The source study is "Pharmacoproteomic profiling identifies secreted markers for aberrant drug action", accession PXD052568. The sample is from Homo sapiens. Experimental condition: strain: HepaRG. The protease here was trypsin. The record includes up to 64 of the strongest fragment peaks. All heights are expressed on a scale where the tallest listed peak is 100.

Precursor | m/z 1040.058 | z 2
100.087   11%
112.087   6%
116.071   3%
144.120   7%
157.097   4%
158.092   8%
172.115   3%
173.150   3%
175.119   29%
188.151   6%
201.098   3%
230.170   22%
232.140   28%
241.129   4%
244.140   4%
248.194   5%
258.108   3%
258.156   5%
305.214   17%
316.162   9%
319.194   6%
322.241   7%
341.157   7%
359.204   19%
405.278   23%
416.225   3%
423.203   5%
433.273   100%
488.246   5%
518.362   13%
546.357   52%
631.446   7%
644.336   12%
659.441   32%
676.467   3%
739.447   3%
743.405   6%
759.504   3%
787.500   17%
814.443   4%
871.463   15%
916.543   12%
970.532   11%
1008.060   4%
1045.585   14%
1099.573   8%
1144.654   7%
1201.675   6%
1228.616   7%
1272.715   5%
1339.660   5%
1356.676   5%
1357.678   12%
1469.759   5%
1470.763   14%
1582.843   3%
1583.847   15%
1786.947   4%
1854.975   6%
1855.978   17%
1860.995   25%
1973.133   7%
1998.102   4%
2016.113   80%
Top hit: (+304.21)-QLLQEEVGAVGVETM(+15.99)R
Assignment confidence: 99%
Chemical formula: C82[13C]7H152N22[15N]2O30S
Calculated mass: 2078.1002 Da
Explained intensity: 59%
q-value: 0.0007
Species: Homo sapiens
Order not fixed by the main ion series: V10-E13, T14-M15
Peak annotations:
y1: 175.12
y3: 423.20
b1: 433.27
b2: 546.36
b3: 659.44
b4: 787.50
b5: 916.54
b6: 1045.59
b7: 1144.65
b8: 1201.68
b9: 1272.72
y1-NH3: 158.09
y2-CH4SO: 258.16
y3-CH4SO: 359.20
y4-CH4SO: 488.25
y6-CH4SO: 644.34
y7-CH4SO: 743.41
y8-CH4SO: 814.44
y9-CH4SO: 871.46
y10-CH4SO: 970.53
y11-CH4SO: 1099.57
y12-CH4SO: 1228.62
y13-CH4SO: 1356.68
y14-CH4SO: 1469.76
y15-CH4SO: 1582.84
a1: 405.28
a2: 518.36
a3: 631.45
a4: 759.50
prec-CH4SO++: 1008.06
int(VG): 157.10
int(QE): 258.11
imm. R-NH3: 112.09
cleaved tag: 305.21